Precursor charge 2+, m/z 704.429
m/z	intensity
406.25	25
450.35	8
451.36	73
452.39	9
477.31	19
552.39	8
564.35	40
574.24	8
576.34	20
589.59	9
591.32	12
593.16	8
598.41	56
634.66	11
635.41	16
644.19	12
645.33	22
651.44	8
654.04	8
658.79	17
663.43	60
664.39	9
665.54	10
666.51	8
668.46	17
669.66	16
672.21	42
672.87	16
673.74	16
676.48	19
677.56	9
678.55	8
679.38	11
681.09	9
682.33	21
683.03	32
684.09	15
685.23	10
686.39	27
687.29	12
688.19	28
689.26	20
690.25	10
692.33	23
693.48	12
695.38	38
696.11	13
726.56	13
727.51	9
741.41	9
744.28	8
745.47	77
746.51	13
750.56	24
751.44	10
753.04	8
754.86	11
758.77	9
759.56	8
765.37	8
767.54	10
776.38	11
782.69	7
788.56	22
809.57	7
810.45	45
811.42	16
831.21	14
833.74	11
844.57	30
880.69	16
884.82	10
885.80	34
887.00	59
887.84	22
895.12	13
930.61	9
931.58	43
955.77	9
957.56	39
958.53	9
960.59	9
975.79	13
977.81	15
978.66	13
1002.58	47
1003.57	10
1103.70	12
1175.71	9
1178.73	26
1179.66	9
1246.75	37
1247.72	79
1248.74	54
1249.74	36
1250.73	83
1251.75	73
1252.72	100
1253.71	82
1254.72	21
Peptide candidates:
1. [TMTpro]-TASVFFK[TMTpro]: confident, 99%
Mods: a TMTpro tag on the N-terminus and a TMTpro tag on K7; Intensity explained: 29%; Source protein: Proton-coupled zinc antiporter SLC30A9, mitochondrial (SLC30A9, Q6PML9); Protein positions: 228-234
Peaks accounted for: [(406.25, "b1"), (451.36, "y1"), (452.39, "y1 isotope"), (477.31, "b2"), (564.35, "b3"), (598.41, "y2"), (663.43, "b4"), (664.39, "b4 isotope"), (695.38, "prec-H2O++"), (745.47, "y3"), (746.51, "y3 isotope"), (810.45, "b5"), (811.42, "b5 isotope"), (844.57, "y4"), (931.58, "y5"), (957.56, "b6"), (958.53, "b6 isotope"), (1002.58, "y6"), (1003.57, "y6 isotope")]

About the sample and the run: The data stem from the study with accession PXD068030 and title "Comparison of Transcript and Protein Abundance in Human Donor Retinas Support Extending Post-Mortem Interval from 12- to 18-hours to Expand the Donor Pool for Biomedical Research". Sample from Homo sapiens. Recorded for this sample: material: retina (macular punch inferior to fovea); mixed in multiplex: post-mortem interval 12 h and 18 h, 7 donors; fraction: high pH fraction 34% acetonitrile. The peptides come from proteins digested with trypsin. Run on Orbitrap Eclipse, fragmented with CID. Fragments were measured at unit resolution, so match them within 0.5 m/z.